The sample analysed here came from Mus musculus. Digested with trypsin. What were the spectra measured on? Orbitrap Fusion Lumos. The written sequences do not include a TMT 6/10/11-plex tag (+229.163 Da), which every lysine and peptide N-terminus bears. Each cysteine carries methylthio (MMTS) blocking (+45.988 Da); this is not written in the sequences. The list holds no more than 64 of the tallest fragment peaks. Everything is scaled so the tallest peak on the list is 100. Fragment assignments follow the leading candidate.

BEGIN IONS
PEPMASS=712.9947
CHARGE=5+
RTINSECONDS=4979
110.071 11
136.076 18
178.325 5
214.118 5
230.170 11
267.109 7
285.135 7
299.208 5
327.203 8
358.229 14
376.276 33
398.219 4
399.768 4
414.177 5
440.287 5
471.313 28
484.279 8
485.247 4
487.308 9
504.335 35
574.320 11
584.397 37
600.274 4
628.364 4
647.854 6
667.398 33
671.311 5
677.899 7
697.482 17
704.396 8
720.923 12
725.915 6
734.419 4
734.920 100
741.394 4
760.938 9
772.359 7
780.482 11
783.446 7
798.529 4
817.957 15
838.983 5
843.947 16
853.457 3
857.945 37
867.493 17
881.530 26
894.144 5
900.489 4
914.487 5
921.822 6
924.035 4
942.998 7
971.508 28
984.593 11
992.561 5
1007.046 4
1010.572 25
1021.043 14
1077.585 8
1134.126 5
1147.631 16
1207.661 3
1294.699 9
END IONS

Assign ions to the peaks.
376.276 is y1 +K; 504.335 is y2 +Q; 667.398 is y3 +Y; 780.482 is y4 +L; 881.530 is y5 +T; 1010.572 is y6 +E; 1147.631 is y7 +H; 574.320 is y7^2+; 1294.699 is y8 +F; 647.854 is y8^2+; 704.396 is y9^2+ +L; 760.938 is y10^2+ +I; 838.983 is y12^2+ +GV; 867.493 is y13^2+ +G; 924.035 is y14^2+ +I; 358.229 is b1 +Q; 471.313 is b2 +L; 584.397 is b3 +L; 697.482 is b4 +L; 798.529 is b5 +T; 984.593 is b7 +AD; 628.364 is b9^2+ +DR; 677.899 is b10^2+ +V; 734.920 is b11^2+ +N; 783.446 is b12^2+ +P; 857.945 is b13^2+ +C; 914.487 is b14^2+ +I; 942.998 is b15^2+ +G; 971.508 is b16^2+ +G; 1021.043 is b17^2+ +V; 1077.585 is b18^2+ +I; 1134.126 is b19^2+ +L; 1207.661 is b20^2+ +F; 894.144 is b22^3+ +HE; 487.308 is y2-NH3; 992.561 is y6-H2O; 725.915 is b11-H2O^2+; 214.118 is internal-VN; 267.109 is internal-HE; 285.135 is internal-FH; 327.203 is internal-IGGV; 398.219 is internal-LFH; 414.177 is internal-FHE; 485.247 is internal-DRVN; 110.071 is Imm-H; 136.076 is Imm-Y; 230.170 is intact tag

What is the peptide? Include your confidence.
QLLLTADDRVNPCIGGVILFHETLYQK
Chance of being right: 0.99

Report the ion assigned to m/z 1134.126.
m/z 1134.126: b19^2+, the first 19 residues (QLLLTADDRVNPCIGGVIL), charge 2+.

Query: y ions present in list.
y1, y2, y3, y4, y5, y6, y7, y8, y9, y10, y12, y13 and y14.

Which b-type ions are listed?
b1, b2, b3, b4, b5, b7, b9, b10, b11, b12, b13, b14, b15, b16, b17, b18, b19, b20 and b22.